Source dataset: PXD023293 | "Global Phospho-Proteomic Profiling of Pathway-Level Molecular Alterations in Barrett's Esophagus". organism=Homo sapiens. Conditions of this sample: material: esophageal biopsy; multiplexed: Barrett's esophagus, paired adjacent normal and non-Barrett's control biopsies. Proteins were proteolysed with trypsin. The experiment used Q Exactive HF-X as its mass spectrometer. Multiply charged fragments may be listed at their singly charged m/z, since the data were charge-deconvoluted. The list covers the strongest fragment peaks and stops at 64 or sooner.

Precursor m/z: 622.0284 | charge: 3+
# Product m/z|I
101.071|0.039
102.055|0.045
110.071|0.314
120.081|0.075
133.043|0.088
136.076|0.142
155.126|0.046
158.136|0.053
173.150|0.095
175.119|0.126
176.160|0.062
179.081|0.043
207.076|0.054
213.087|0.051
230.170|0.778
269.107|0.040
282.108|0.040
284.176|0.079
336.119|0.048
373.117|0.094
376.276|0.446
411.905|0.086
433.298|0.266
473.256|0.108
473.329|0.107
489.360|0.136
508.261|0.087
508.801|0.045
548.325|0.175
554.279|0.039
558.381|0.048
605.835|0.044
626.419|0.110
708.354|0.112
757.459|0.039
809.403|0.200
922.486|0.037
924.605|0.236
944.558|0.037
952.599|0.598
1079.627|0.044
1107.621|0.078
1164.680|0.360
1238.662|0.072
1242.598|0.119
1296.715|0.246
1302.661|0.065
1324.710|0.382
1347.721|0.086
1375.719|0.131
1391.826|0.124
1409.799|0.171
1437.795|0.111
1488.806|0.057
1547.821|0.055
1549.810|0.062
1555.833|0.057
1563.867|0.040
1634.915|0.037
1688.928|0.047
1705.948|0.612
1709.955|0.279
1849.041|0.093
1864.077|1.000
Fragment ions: 110.071 is imm H; 136.076 is imm Y; 230.170 is whole tag; 376.276 is y_1; 473.256 is b_3; 489.360 is y_2; 626.419 is y_3; 757.459 is y_4; 944.558 is b_5; 1079.627 is a_6; 1107.621 is b_6; 1238.662 is b_7; 1347.721 is a_8; 1375.719 is b_8; 1391.826 is y_7; 1488.806 is b_9; 1563.867 is y_9; 1864.077 is parent
Sequence: (tmt)-AGDNK(tmt)YMHLK(tmt), probability 99%
Elemental formula: C75[13C]12H141N18[15N]3O21S
Monoisotopic mass: 1863.0645 Da
Species: Homo sapiens
Residues whose order the peaks leave open: G2-D3, N4-K5